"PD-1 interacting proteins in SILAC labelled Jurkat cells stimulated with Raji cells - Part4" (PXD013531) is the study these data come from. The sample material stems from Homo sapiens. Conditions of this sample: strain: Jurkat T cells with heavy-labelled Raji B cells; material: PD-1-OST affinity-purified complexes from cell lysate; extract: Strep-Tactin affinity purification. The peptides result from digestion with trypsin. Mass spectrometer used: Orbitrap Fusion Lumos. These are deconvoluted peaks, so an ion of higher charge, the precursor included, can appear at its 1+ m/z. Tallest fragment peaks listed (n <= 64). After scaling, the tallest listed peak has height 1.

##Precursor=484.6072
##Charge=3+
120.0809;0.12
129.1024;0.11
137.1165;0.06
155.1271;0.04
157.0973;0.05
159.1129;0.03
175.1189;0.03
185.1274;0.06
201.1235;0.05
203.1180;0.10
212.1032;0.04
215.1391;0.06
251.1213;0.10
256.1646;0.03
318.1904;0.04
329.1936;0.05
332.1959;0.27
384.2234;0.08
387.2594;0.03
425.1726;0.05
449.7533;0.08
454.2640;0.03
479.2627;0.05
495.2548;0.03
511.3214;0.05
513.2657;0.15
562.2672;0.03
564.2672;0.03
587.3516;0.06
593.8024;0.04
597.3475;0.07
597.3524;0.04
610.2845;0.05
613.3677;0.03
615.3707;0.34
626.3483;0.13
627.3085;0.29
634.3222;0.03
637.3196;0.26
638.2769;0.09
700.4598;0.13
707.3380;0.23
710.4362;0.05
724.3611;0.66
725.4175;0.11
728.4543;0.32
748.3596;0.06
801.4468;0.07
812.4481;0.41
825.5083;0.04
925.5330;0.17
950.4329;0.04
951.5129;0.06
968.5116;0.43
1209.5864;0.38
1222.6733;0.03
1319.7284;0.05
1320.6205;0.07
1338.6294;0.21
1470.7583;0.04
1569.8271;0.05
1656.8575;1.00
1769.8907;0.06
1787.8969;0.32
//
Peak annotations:
185.13	y1
256.16	y2
384.22	y3
513.27	y4
627.31	y5
724.36	y6
387.26	b3
615.37	b5
728.45	b6
825.51	b7
495.25	y4-H2O
610.28	y5-NH3
707.34	y6-NH3
700.46	a6
479.26	IHID internal
Rank 1: K[Label:13C(6)15N(2)]IHIDLPNEQAR[Label:13C(6)15N(4)] - very strong
Mods: a heavy SILAC label on K1 and a heavy SILAC label on R12; Molecular formula: C50[13C]12H104N14[15N]6O19; Calculated monoisotopic mass: 1450.8011 Da; Precursor error: -0.9 ppm; Matched intensity: 30%; Source protein: 26S proteasome regulatory subunit 10B (PSMC6, P62333); Observed mass: 1450.800 Da; Order not shown by the fragments: K1-H3, I4-D5